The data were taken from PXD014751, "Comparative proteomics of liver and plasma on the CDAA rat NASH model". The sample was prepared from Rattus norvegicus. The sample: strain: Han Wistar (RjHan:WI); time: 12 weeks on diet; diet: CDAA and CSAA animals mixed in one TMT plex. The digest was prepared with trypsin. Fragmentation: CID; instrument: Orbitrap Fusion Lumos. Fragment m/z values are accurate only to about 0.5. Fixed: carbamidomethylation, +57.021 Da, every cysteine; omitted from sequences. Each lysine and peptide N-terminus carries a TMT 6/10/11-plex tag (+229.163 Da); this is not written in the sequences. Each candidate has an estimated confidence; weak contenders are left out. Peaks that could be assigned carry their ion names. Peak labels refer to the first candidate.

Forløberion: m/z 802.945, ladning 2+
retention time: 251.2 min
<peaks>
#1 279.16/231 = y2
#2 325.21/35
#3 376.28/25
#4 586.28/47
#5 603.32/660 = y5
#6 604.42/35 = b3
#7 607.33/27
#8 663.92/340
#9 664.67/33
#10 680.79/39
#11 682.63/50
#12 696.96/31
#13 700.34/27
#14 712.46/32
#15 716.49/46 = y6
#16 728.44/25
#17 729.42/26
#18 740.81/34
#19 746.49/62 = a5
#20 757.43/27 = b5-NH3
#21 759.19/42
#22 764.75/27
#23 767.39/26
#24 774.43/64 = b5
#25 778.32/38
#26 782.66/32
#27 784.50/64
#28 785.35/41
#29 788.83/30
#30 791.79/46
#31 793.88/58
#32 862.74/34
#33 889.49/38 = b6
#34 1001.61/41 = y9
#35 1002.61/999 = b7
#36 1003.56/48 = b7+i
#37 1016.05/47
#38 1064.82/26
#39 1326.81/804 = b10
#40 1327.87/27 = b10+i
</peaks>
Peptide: FNLGLDIPNLPY (90%)
Elemental formula: C74[13C]4H118N15[15N]O20
Bonds covered: 5 of 11
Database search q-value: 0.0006
From protein: Glutathione S-transferase (Gstm3, A6HUW7)
Organism: Rattus norvegicus
Neutral mass: 1603.875 Da
Termini: one end was not made by the enzyme
Stretches of unproven order: F1-L3, G4-L5, P8-L10, P11-Y12